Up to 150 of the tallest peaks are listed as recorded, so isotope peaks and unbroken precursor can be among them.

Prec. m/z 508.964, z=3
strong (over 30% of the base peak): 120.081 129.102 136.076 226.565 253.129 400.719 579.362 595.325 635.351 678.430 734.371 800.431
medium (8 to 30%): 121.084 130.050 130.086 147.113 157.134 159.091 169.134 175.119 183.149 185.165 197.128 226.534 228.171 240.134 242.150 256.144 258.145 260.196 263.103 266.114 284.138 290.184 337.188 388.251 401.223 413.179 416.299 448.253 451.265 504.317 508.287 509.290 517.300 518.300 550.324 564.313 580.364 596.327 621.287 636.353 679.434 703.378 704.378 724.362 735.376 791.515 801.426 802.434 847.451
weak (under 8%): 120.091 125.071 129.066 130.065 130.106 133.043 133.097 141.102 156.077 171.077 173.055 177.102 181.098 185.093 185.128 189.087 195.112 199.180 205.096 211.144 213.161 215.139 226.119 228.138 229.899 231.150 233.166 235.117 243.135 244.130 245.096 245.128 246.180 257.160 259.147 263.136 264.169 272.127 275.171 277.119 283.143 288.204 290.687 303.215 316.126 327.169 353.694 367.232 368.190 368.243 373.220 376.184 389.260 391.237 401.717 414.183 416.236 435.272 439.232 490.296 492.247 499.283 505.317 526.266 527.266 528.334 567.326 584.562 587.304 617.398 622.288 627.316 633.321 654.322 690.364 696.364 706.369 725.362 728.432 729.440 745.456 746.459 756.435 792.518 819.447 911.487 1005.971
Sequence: TDKFEILVYIRK
Confidence: near certain
Modifications: none
Chemical formula: C72H117N17O19
Calculated monoisotopic mass: 1523.8712 Da
Intensity explained: 34%
Bonds covered: 8 of 11
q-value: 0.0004
From protein: Nucleotide-binding protein (Ferpe_2002, H9UEV7)
Position in protein: 144-155
Protein's organism: Fervidobacterium pennivorans
Order taken from the database: T1-F4
Ion assignments:
147.113	y_1 +K
303.215	y_2 +R
416.299	y_3 +I
579.362	y_4 +Y
290.184	y_4^2
678.430	y_5 +V
791.515	y_6 +L
492.247	b_4
621.287	b_5 +E
734.371	b_6 +I
847.451	b_7 +L
129.102	y_1-18
130.086	y_1-17
327.169	b_3-18
189.087	a_2
518.300	int(KFEI)
120.081	immonium F
136.076	immonium Y
121.084	immonium F isotope
290.687	y_4^2 isotope
580.364	y_4 isotope
622.288	b_5 isotope
679.434	y_5 isotope
735.376	b_6 isotope
792.518	y_6 isotope
Apparently also in the isolation window: KYVGFEPWELQK [z=3] - y_2 275.171, b_3 391.237, b_4 448.253, y_4 517.300, b_5 595.325, y_5 703.378, b_6 724.362, y_6 800.431

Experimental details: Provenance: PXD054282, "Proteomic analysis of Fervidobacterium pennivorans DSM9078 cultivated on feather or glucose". Source organism: Fervidobacterium pennivorans DSM 9078. Sample conditions: strain: DSM 9078; genome: CP003260. Digestion protease: trypsin. Tandem mass spectra were obtained on Orbitrap Exploris 480.